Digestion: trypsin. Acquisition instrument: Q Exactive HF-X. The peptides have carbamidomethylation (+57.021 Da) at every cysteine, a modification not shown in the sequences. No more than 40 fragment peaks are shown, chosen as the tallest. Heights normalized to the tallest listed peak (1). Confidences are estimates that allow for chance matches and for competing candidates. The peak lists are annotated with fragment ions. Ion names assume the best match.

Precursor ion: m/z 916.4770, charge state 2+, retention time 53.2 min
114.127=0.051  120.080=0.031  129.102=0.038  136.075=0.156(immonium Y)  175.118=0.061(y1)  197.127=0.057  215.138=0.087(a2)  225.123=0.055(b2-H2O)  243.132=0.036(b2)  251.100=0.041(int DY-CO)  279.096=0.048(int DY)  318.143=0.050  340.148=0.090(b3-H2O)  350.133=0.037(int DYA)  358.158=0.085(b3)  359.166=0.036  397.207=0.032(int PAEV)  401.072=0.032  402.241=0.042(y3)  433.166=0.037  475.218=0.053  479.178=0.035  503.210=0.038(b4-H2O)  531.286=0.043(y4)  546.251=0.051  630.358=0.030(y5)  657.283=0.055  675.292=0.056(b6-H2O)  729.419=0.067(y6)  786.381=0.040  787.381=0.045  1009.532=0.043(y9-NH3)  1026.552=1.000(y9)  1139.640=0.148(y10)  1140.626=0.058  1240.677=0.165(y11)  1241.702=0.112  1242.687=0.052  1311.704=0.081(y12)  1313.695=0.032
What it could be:
1. ELDYATLPAEVVEQVR	confident
Modifications: none; Chemical formula: C81H130N20O28; Mass error: +1.7 ppm; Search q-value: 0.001; Peptide ends: one end was not made by the enzyme